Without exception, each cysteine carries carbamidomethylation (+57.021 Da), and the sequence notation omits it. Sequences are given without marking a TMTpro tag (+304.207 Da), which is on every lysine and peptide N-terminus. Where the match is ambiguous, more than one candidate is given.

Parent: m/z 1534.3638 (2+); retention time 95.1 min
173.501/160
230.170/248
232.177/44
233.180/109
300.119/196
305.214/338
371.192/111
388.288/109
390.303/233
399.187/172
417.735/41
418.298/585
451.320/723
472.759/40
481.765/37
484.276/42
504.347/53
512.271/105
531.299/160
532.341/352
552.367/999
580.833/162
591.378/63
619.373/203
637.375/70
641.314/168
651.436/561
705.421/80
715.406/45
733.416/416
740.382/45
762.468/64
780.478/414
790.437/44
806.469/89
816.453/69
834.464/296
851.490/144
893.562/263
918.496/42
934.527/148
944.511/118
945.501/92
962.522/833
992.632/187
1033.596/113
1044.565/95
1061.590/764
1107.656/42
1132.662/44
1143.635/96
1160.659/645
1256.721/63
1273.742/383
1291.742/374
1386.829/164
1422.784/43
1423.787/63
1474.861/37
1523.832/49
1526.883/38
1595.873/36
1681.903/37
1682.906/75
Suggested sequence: LNSNTQVVLLSATMPSDVLEVTK
Confidence: 99%
Modified residues: only the fixed ones | Formula: C122[13C]14H233N29[15N]4O43S | Precursor mass error: -0.0 ppm | Explained intensity: 86% | Bond coverage: 20 of 22 | Residues the ladder does not order: S11-A12, P15-S16
Labelled peaks: 552.367 y_2 | 962.522 b_6 | 1061.590 b_7 | 451.320 y_1 | 1160.659 b_8 | 418.298 b_1 | 651.436 y_3 | 733.416 b_4 | 780.478 y_4 | 1273.742 b_9 | 1291.742 y_9 | 532.341 b_2 | 305.214 tag ion | 834.464 b_5 | 893.562 y_5 | 390.303 a_1 | 619.373 b_3 | 300.119 int. PSD | 992.632 y_6 | 399.187 int. PSDV | 641.314 int. PSDVLE | 1386.829 b_10 | 934.527 a_6 | 944.511 b_6-H2O | 1033.596 a_7 | 512.271 int. PSDVL | 1143.635 b_8-NH3 | 1044.565 b_7-NH3 | 945.501 b_6-NH3 | 806.469 a_5 | 705.421 a_4 | 816.453 b_5-H2O | 762.468 y_4-H2O | 1423.787 y_10 iso1 | 591.378 a_3 | 1256.721 b_9-NH3 | 504.347 a_2 | 1523.832 y_11 | 715.406 b_4-H2O | 1132.662 a_8 | 1422.784 y_10 | 1107.656 y_7 | 1526.883 b_12-H2O | 1681.903 y_13

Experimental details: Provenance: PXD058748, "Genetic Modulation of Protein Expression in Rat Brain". The sample was sourced from Rattus norvegicus. Recorded for this sample: material: whole brain. The sample was digested using trypsin. Instrument: Orbitrap Fusion, HCD.